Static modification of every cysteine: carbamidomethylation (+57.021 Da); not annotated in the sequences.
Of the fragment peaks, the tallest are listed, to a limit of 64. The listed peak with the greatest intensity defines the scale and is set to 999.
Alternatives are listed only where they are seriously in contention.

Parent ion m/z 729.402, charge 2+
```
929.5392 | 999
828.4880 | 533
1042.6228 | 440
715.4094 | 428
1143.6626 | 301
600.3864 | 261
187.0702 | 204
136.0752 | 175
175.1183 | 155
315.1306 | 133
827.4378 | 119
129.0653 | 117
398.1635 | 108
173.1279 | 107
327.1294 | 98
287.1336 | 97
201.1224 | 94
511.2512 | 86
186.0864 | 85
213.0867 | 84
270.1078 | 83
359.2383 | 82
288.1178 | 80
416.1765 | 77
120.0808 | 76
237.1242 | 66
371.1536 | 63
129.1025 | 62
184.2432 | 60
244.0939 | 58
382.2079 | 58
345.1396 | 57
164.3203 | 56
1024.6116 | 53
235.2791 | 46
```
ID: AGGETLTLDQLALR [firm]
PTMs: none; Calculated mass: 1456.7886 Da; Share of listed intensity explained: 79%; Bonds covered: 10 of 13; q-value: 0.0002; Protein match: Large ribosomal subunit protein uL15/eL18 domain-containing protein (ASPBRDRAFT_186957, A0A1L9U752); Protein positions: 115-128; Taxon: Aspergillus brasiliensis; Neutral mass: 1456.789 Da; Order taken from the database: A1-G2, Q10-L11, A12-L13
Identified fragments:
* 129.0653 = b2
* 175.1183 = y1
* 186.0864 = b3
* 187.0702 = internal GE
* 244.0939 = internal DQ
* 270.1078 = internal GET-H2O
* 287.1336 = a4
* 288.1178 = internal GET
* 315.1306 = b4
* 345.1396 = internal GGET
* 359.2383 = y3
* 398.1635 = b5-H2O
* 416.1765 = b5
* 511.2512 = b6-H2O
* 600.3864 = y5
* 715.4094 = y6
* 828.4880 = y7
* 929.5392 = y8
* 1024.6116 = y9-H2O
* 1042.6228 = y9
* 1143.6626 = y10

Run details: Sample organism: Aspergillus brasiliensis CBS 101740. Sample details: strain: CBS 101740; material: conidia; treatment: pulsed light; dose: 1.24 J/cm2. Digested with trypsin. The instrument used was Q Exactive HF.